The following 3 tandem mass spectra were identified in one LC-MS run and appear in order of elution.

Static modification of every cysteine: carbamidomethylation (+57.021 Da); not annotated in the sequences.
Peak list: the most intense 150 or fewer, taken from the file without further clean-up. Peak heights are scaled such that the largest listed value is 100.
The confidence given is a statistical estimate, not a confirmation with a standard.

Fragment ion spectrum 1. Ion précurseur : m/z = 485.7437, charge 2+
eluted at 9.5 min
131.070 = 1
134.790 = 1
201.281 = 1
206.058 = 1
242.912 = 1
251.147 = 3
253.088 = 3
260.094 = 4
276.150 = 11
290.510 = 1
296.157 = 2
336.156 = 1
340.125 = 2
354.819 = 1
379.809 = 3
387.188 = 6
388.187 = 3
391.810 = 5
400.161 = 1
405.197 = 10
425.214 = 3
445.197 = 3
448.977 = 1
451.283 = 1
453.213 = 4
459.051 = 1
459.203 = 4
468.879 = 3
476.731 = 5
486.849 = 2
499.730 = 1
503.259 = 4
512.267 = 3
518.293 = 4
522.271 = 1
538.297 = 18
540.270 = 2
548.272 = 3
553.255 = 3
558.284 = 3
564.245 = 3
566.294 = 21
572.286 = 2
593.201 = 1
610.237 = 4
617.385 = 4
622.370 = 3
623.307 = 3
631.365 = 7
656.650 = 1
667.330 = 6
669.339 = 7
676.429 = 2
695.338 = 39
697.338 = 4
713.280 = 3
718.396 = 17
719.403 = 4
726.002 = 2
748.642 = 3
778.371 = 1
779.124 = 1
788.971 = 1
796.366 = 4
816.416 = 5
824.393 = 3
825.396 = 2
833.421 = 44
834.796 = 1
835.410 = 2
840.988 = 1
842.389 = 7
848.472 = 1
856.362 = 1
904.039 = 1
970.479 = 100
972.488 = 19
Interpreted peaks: y2 = 276.15; y3 = 405.20; y5 = 631.37; y6 = 718.40; y7 = 833.42; b2 = 253.09; b3 = 340.13; b4 = 453.21; b5 = 566.29; b6 = 695.34; b7 = 824.39; y3-H2O = 387.19; b5-H2O = 548.27; a4 = 425.21; a5 = 538.30; parent-H2O(2+) = 476.73; parent = 970.48; y6 iso1 = 719.40; b7 iso1 = 825.40
Shortlist: {"HDSLLEEK": 0.99}
Elemental formula: C41H67N11O16; Calculated mass: 969.4767 Da; Bond coverage: 7 of 7; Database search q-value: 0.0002; Order not fixed by the main ion series: none

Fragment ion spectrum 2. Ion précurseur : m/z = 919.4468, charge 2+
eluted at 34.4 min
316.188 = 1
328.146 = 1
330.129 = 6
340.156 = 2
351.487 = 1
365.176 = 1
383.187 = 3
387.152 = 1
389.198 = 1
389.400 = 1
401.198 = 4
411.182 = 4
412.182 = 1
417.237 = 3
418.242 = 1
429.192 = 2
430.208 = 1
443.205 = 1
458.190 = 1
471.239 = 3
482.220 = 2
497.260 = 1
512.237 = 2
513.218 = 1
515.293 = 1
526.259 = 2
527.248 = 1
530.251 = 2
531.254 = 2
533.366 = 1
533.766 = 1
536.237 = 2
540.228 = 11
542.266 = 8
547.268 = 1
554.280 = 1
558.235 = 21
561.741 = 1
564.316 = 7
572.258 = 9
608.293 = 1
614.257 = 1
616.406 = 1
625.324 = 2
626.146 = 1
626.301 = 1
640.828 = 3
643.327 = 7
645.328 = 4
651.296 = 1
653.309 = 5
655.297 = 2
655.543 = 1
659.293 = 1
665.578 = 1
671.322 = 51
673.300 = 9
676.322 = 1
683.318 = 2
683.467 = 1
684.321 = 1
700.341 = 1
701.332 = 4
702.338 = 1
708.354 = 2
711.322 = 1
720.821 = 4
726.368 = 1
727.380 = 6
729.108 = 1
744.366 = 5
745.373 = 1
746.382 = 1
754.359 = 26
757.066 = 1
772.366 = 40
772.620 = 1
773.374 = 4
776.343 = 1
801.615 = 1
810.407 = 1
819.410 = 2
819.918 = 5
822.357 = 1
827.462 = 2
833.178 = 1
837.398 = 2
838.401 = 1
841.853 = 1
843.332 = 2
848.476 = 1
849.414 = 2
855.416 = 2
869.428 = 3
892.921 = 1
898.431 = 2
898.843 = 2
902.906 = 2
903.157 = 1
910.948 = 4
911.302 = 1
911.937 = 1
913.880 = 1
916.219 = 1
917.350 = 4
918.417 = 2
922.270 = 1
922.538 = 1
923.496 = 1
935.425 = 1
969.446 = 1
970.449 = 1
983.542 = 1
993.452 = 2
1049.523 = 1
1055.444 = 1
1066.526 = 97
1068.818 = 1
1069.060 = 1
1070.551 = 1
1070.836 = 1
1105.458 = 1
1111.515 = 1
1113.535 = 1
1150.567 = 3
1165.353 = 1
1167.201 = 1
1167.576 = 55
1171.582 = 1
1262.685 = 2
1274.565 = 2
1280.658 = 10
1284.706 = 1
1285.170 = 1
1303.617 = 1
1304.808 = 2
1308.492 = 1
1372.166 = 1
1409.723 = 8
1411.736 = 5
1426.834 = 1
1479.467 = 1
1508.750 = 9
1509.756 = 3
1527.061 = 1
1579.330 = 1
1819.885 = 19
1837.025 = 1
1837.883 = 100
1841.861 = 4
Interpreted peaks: y3 = 417.24; y4 = 564.32; y5 = 727.38; y6 = 855.42; y8 = 1066.53; y8(2+) = 533.77; y9 = 1167.58; y10 = 1280.66; y10(2+) = 640.83; y11 = 1409.72; y12 = 1508.75; y13(2+) = 819.41; b3 = 330.13; b4 = 429.19; b5 = 558.24; b6 = 671.32; b7 = 772.37; b8 = 869.43; b10 = 1111.52; b11 = 1274.57; y9-NH3 = 1150.57; y12-NH3(2+) = 746.38; y13-H2O(2+) = 810.41; b4-H2O = 411.18; b5-H2O = 540.23; b6-H2O = 653.31; b7-H2O = 754.36; a4 = 401.20; a6 = 643.33; parent-NH3(2+) = 910.95; parent = 1837.88; internal EVEL = 471.24; b4-H2O iso1 = 412.18; y3 iso1 = 418.24; b7 iso1 = 773.37; y12 iso1 = 1509.76
Shortlist: {"EAEVELTPNQYFEIR": 0.99}
Elemental formula: C82H124N20O28; Calculated mass: 1836.8894 Da; Bond coverage: 11 of 14; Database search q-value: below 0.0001; Order not fixed by the main ion series: E1-A2, E13-R15

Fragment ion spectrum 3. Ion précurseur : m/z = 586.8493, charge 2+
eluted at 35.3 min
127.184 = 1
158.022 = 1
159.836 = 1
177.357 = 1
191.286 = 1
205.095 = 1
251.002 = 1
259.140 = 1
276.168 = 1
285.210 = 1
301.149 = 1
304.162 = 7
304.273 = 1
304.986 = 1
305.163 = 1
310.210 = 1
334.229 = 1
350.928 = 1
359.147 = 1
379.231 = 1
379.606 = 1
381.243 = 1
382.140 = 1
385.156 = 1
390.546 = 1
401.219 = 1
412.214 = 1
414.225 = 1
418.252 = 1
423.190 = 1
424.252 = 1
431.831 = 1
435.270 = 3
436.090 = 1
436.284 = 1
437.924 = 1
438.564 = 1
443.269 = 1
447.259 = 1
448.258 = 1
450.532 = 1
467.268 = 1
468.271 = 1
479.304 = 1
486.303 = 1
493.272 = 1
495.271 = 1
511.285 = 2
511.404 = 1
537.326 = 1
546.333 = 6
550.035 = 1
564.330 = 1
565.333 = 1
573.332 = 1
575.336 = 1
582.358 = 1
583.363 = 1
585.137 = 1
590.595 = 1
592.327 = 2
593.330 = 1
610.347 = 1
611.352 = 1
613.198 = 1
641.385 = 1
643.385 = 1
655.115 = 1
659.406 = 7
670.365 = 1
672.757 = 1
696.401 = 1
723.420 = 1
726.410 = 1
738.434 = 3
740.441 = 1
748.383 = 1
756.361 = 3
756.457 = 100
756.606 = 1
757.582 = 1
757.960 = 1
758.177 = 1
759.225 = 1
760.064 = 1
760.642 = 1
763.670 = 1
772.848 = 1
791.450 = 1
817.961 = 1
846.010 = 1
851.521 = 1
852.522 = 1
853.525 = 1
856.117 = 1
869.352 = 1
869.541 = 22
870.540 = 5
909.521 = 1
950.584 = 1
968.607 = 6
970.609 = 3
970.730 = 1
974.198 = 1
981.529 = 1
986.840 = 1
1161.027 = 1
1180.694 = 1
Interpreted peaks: y4 = 447.26; y5 = 546.33; y6 = 659.41; y7 = 756.46; y8 = 869.54; y8(2+) = 435.27; y9 = 968.61; b2 = 205.10; b3 = 304.16; y6-H2O = 641.39; y7-H2O = 738.43; y8-H2O = 851.52; y9-H2O = 950.58; b9-H2O = 909.52; a3 = 276.17; internal VNS = 301.15; internal VLP = 310.21; internal PIVN = 424.25; internal PIVNS = 511.29; b3 iso1 = 305.16; y4 iso1 = 448.26; y8-H2O iso1 = 852.52; y8-H2O iso2 = 853.53; y8 iso1 = 870.54
Shortlist: {"GFVLPIVNSVK": 0.99}
Elemental formula: C56H93N13O14; Calculated mass: 1171.6965 Da; Bond coverage: 6 of 10; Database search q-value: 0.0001; Order not fixed by the main ion series: G1-F2, N8-K11

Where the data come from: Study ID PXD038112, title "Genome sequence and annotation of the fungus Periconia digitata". The sample was prepared from Periconia digitata. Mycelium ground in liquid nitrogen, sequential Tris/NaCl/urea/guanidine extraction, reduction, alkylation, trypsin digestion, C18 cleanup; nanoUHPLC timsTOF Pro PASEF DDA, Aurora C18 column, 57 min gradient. Recorded for this sample: strain: Y3 (CNCM I-4278); material: mycelium. Proteolytic enzyme: trypsin. Instrument | timsTOF Pro.